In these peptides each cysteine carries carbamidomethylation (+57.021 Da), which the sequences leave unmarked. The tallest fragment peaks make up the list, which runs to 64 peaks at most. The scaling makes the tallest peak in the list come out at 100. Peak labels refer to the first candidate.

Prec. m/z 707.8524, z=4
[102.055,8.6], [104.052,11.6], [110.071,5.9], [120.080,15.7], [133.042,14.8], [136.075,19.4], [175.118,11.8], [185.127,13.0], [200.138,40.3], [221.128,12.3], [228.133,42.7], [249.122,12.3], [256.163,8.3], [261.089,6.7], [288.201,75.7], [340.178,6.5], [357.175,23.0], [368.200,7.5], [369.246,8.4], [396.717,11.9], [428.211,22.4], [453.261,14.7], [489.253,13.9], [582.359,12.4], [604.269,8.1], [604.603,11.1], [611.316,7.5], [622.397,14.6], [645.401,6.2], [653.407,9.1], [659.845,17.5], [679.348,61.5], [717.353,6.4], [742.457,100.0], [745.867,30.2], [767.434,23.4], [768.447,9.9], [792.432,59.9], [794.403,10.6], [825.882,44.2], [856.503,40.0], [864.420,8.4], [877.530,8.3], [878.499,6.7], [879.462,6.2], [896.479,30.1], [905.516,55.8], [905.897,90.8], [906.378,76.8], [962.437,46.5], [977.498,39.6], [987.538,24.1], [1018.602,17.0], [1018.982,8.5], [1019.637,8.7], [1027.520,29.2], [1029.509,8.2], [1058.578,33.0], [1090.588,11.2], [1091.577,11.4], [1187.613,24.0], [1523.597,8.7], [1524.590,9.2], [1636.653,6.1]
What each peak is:
m/z 102.06: imm. E
m/z 120.08: imm. F
m/z 133.04: imm. C(cam)
m/z 175.12: y1
m/z 288.20: y2
m/z 340.18: b7^2+
m/z 368.20: b4
m/z 396.72: b8^2+
m/z 453.26: b9^2+
m/z 604.27: y15^3+
m/z 604.60: y15^3+ isotope
m/z 659.85: y11^2+
m/z 679.35: b7
m/z 717.35: y6
m/z 745.87: y13^2+
m/z 792.43: b8
m/z 825.88: y14^2+
m/z 905.52: b9
m/z 905.90: y15^2+
m/z 962.44: y16^2+
m/z 1018.60: b10
m/z 1018.98: y17^2+
Proposed sequence: RGPGPVDLLLCCGDFQAVRNEADLR
Est. probability: 90%
PTMs: only the fixed ones
Chemical formula: C119H194N38O38S2
Theoretical neutral mass: 2827.3858 Da
Explained intensity: 43%
Bonds covered: 11 of 24
Measured neutral mass: 2827.380 Da
Residues whose order the peaks leave open: R1-G4, P5-D7, G13-D14, F15-R19, N20-D23
Likely also present: NLEAMNPPLFLR (2+, m/z 707.88): b2 228.13, b3 357.18, b4 428.21, y5 645.40, y6 742.46, y7 856.50, y8 987.54, y9 1058.58, y10 1187.61

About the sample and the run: Species sampled: Homo sapiens. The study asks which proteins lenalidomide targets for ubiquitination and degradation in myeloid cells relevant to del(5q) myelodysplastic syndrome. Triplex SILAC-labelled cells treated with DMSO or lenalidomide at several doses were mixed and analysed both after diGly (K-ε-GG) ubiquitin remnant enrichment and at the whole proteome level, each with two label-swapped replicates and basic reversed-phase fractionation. The digestion used trypsin. Peptides were fragmented with HCD.